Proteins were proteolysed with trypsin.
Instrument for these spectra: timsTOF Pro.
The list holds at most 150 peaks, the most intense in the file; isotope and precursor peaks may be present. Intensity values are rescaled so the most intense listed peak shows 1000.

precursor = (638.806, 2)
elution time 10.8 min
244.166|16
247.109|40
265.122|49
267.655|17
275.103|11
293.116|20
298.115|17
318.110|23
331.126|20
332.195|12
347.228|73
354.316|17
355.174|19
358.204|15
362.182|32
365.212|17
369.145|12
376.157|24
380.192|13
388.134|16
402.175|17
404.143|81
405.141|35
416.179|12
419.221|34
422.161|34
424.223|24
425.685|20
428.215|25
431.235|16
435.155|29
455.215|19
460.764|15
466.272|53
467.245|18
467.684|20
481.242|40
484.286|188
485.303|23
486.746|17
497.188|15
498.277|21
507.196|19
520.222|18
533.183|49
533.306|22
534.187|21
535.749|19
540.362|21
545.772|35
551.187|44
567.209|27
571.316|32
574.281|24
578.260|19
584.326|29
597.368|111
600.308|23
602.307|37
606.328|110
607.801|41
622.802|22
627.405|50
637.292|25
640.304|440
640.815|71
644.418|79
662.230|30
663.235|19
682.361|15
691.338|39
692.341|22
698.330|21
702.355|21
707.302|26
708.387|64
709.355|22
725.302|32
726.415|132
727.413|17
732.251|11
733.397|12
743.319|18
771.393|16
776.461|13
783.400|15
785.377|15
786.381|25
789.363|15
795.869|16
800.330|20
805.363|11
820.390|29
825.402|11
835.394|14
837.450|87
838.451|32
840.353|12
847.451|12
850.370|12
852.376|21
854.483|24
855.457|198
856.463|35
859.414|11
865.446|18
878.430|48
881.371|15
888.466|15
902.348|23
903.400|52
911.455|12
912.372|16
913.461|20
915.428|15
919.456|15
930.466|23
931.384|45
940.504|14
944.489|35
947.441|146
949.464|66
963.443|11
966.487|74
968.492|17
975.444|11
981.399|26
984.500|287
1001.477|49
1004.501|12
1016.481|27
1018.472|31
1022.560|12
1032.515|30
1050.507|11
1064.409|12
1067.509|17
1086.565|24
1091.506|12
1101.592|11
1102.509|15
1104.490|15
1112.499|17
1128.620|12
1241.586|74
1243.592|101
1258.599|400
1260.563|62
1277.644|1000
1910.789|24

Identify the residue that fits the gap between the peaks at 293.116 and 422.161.
The two peaks differ by 129.045; this matches glutamate (E), residue mass 129.043.

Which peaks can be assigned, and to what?
y3 = 347.228, y4 = 484.286, y5 = 597.368, y6 = 726.415, y7 = 855.457, y8 = 984.500, y9(2+) = 574.281, b2 = 293.116, b3 = 422.161, y4-H2O = 466.272, y7-H2O = 837.450, y7-H2O(2+) = 419.221, y8-H2O = 966.487, b2-H2O = 275.103, b3-H2O = 404.143, b4-H2O = 533.183, b5-H2O = 662.230, b7-H2O = 912.372, b9-H2O = 1112.499, a2 = 265.122, int(EIH-H2O) = 362.182, int(EIH) = 380.192, int(EEE) = 388.134, b4-H2O M+1 = 534.187, b5-H2O M+1 = 663.235, y6 M+1 = 727.413, y7-H2O M+1 = 838.451, y7 M+1 = 856.463

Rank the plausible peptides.
EYEEEIHSLK (firm)

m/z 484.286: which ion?
The peak at m/z 484.286 belongs to y4, i.e. the last 4 residues (HSLK), charge 1+.